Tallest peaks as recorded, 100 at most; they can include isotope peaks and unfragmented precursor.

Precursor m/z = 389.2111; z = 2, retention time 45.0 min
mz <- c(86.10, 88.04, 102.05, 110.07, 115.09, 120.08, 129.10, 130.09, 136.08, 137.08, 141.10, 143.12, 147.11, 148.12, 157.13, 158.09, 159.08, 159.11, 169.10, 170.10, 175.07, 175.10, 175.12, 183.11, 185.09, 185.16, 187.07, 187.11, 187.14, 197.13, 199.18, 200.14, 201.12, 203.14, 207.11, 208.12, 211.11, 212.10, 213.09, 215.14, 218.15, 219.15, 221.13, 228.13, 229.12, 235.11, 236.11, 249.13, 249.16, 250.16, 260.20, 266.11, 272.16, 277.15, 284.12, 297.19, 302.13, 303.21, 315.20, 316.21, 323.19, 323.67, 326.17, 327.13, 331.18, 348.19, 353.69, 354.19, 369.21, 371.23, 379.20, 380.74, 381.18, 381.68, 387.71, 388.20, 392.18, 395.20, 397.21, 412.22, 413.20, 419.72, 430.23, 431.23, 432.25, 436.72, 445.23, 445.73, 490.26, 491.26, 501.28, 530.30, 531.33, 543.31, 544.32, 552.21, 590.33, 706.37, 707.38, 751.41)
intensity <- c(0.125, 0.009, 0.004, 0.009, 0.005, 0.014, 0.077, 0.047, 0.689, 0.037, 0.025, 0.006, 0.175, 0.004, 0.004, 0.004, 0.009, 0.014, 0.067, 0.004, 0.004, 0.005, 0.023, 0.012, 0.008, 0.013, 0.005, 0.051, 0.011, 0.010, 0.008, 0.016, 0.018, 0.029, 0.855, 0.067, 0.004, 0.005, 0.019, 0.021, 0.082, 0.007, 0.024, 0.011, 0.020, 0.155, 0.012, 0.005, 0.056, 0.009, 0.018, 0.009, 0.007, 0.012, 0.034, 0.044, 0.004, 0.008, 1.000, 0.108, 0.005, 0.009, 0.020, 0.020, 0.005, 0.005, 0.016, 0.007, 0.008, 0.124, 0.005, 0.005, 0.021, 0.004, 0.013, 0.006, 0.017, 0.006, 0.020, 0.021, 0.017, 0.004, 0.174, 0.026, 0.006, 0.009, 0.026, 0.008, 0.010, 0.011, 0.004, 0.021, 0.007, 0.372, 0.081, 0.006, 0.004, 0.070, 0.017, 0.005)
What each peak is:
| m/z | ion |
|---|---|
| 147.11 | y1 |
| 218.15 | y2 |
| 315.20 | y3 |
| 430.23 | y4 |
| 543.31 | y5 |
| 272.16 | y5^2 |
| 706.37 | y6 |
| 353.69 | y6^2 |
| 235.11 | b2 |
| 348.19 | b3 |
| 129.10 | y1-H2O |
| 130.09 | y1-NH3 |
| 200.14 | y2-H2O |
| 201.12 | y2-NH3 |
| 297.19 | y3-H2O |
| 412.22 | y4-H2O |
| 413.20 | y4-NH3 |
| 207.11 | a2 |
| 141.10 | int(PA-CO) |
| 169.10 | int(PA) |
| 185.09 | int(DP-CO) |
| 213.09 | int(DP) |
| 229.12 | int(ID) |
| 249.16 | int(YI-CO) |
| 277.15 | int(YI) |
| 284.12 | int(DPA) |
| 326.17 | int(IDP) |
| 392.18 | int(YID) |
| 397.21 | int(IDPA) |
| 86.10 | imm L/I |
| 88.04 | imm D |
| 136.08 | imm Y |
| 137.08 | imm Y iso1 |
| 148.12 | y1 iso1 |
| 170.10 | int(PA) iso1 |
| 208.12 | a2 iso1 |
| 219.15 | y2 iso1 |
| 236.11 | b2 iso1 |
| 250.16 | int(YI-CO) iso1 |
| 316.21 | y3 iso1 |
| 354.19 | y6^2 iso1 |
| 431.23 | y4 iso1 |
| 544.32 | y5 iso1 |
| 707.38 | y6 iso1 |
Best hit: AYIDPAK (0.99)
Mods: none | Theoretical neutral mass: 776.4069 Da | Explained intensity: 87% | Neutral mass: 776.408 Da | Residues whose order the peaks leave open: none

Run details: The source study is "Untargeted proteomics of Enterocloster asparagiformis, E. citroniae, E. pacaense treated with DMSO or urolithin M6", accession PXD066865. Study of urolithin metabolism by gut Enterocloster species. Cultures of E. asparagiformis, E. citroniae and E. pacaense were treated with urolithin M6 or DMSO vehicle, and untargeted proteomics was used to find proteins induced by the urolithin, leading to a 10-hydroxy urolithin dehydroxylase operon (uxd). Sample details: material: cell lysate; treatment: vehicle (DMSO); time: 4 h. Proteolysis: trypsin. Run on Orbitrap Fusion.